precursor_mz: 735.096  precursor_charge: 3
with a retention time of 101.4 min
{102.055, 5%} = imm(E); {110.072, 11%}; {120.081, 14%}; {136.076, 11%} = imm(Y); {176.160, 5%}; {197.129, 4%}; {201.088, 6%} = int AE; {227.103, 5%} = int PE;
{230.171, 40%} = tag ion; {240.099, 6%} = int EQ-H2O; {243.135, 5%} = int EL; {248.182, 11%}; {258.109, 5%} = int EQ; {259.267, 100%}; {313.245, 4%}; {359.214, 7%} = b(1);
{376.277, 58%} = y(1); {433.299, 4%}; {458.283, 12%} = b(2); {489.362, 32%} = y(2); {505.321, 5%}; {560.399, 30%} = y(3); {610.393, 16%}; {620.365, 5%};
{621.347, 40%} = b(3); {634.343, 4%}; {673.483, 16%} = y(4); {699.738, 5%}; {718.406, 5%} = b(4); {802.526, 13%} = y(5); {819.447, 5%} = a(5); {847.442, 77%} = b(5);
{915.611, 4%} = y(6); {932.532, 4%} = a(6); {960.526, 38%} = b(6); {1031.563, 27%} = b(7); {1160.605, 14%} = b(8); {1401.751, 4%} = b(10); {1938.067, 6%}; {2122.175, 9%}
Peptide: [+229.1629]-EVYPELAEQLELAIK[+229.1629] (confident)
Modified residues: a TMT 6/10/11-plex tag on the N-terminus and a TMT 6/10/11-plex tag on K15
Theoretical neutral mass: 2202.2553 Da
Share of listed intensity explained: 70%
Protein's organism: Bacillus subtilis
Measured neutral mass: 2202.266 Da

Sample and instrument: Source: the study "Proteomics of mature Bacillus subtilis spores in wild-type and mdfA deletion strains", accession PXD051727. The specimen is from Bacillus subtilis PY79. The sample: strain: PY79; material: mature spores; extract: high pH reversed-phase peptide fraction; fraction: 4. The digest was prepared with trypsin. MS/MS acquired on Orbitrap Fusion.